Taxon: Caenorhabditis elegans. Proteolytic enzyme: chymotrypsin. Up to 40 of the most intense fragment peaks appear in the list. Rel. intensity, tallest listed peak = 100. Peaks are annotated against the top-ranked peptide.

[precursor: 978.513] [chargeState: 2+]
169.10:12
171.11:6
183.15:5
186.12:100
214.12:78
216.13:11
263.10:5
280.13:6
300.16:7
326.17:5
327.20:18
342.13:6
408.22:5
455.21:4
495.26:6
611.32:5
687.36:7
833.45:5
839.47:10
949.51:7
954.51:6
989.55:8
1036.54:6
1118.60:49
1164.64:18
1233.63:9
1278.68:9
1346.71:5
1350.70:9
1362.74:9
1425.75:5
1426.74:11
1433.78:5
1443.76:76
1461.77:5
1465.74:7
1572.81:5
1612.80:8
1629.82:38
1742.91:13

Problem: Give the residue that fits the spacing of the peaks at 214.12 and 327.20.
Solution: The residue matching the gap of 113.08 is leucine or isoleucine (L/I), residue mass 113.08.

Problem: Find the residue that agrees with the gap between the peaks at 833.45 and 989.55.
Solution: They sit 156.10 apart, and that matches arginine (R) (residue mass 156.10).

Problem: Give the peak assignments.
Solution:
280.13 y2+ +NF
408.22 y3+ +K
495.26 y4+ +S
833.45 y8+
989.55 y9+ +R
1118.60 y10+ +E
1233.63 y11+ +D
1346.71 y12+ +I
1443.76 y13+ +P
1572.81 y14+ +E
1629.82 y15+ +G
1742.91 y16+ +I
214.12 b2+ +NV
327.20 b3+ +I
1461.77 b14+
263.10 y2-NH3+
1425.75 y13-H2O+
1426.74 y13-NH3+
1612.80 y15-NH3+
687.36 b13-NH3++
186.12 a2+
1433.78 a14+
171.11 IG internal
216.13 SK internal
300.16 IGE internal
326.17 PID internal
455.21 EPID internal
611.32 PIDER internal

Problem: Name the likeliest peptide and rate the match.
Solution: NVIGEPIDERGPIASKNF
Assignment confidence: 99%

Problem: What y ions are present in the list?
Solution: y2, y3, y4, y8, y9, y10, y11, y12, y13, y14, y15 and y16.

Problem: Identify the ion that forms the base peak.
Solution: m/z 186.12 is a2+: the first 2 residues (NV), charge 1+, minus CO.

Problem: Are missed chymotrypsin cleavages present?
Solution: Zero.

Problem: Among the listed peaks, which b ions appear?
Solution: b2, b3 and b14.